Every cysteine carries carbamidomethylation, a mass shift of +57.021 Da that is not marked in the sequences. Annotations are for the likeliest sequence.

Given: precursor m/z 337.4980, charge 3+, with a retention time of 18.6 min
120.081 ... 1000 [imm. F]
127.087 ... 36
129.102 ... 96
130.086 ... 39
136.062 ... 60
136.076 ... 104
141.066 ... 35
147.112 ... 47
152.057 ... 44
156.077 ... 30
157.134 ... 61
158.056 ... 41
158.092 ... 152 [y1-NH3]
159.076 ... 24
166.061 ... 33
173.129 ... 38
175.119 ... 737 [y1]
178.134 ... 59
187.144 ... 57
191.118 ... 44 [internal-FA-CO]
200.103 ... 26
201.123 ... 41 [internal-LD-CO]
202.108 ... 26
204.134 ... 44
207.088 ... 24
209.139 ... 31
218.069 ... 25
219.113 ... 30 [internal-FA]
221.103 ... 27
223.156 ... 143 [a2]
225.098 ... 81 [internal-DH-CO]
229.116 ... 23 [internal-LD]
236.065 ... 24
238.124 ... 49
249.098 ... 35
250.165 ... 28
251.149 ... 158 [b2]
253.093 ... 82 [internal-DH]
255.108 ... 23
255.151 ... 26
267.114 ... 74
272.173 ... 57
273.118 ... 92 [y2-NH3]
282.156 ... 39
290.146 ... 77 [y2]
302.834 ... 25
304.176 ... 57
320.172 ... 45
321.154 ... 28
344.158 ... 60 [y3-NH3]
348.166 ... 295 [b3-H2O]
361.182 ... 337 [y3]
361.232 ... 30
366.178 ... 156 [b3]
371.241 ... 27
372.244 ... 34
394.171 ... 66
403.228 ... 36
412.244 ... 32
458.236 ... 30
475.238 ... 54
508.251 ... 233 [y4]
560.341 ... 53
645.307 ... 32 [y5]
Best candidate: HLDHFADR - 99%
Modifications: none
Chemical formula: C44H63N15O13
Theoretical neutral mass: 1009.4730 Da
Precursor error: -0.8 ppm
Share of listed intensity explained: 67%
Bonds covered: 6 of 7
From protein: Ribosomal RNA small subunit methyltransferase C (rsmC, B4EWW4)
Location: 14-21
Taxon: Proteus mirabilis
Neutral mass: 1009.472 Da
Stretches of unproven order: H1-L2

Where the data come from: The study's record names Candida albicans and Proteus mirabilis HI4320. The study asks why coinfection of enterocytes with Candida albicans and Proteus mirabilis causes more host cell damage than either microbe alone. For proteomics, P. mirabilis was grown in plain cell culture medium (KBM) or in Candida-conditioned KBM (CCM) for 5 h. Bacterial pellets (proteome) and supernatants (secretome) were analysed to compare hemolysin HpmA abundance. Experimental condition: strain: HI4320; medium: KBM cell culture medium; treatment: none (unconditioned medium); time: 5 h. Enzyme used for proteolysis: trypsin. Instrument for these spectra: Q Exactive HF.